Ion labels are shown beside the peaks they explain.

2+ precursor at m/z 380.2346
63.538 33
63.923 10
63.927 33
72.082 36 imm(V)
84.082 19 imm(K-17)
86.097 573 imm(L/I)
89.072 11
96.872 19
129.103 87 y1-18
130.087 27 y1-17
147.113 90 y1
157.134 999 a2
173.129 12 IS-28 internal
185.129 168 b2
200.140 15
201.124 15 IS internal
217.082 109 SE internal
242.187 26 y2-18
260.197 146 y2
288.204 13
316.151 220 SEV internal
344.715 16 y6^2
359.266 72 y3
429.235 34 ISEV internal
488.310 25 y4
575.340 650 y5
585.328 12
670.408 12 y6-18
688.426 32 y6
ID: AISEVLK - 99%
PTMs: none
Elemental formula: C34H62N8O11
Cleavages seen: 6 of 6
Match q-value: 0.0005
Residues the ladder does not order: none

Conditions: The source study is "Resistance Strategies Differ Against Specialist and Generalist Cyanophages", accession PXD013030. The study examines how naturally resistant marine Synechococcus cyanobacteria resist infection by specialist and generalist cyanophages, and whether resistance acts outside the cell (blocking entry) or inside it (arrest during infection). Proteomics was run on cyanobacterial cultures infected with cyanophages, plus an uninfected culture. The proteins had been digested by trypsin. For these measurements the instrument was Q Exactive and fragmentation was done by HCD.